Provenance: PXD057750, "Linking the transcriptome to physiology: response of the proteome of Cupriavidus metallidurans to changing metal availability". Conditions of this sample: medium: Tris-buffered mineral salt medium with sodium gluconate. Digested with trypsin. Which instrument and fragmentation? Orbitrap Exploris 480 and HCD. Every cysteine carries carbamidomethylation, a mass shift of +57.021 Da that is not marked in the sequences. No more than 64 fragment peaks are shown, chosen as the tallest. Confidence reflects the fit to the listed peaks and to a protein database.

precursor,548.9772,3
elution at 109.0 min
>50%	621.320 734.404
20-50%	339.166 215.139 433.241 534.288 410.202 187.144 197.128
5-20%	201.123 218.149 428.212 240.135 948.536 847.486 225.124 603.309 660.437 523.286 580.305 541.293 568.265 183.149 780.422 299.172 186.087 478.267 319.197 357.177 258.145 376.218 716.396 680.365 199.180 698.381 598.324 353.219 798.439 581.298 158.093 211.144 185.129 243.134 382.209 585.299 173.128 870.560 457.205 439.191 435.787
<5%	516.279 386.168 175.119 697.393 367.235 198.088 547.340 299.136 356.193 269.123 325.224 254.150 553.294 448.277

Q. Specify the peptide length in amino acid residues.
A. Number of residues: 17.

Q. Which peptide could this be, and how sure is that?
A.
1) ELNALGVTLLSTGGTAK (prob. 99%)

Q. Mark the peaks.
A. 621.320: y7, 734.404: y8, 339.166: b3-H2O, 215.139: a2, 433.241: y5, 534.288: y6, 410.202: b4-H2O, 201.123: y2-NH3, 218.149: y2, 428.212: b4, 240.135: internal GVT-H2O, 948.536: y10, 847.486: y9, 225.124: b2-H2O, 603.309: y7-H2O, 523.286: b5-H2O, 580.305: b6-H2O, 541.293: b5, 780.422: b8-H2O, 299.172: internal LNA, 186.087: internal NA, 319.197: y3, 357.177: b3, 258.145: internal GVT, 376.218: y4, 716.396: y8-H2O, 680.365: b7-NH3, 598.324: b6, 798.439: b8, 581.298: b6-NH3, 158.093: internal NA-CO, 185.129: internal AL, 243.134: b2, 516.279: y6-H2O, 697.393: b7, 356.193: internal NALG

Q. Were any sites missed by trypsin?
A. No missed cleavages.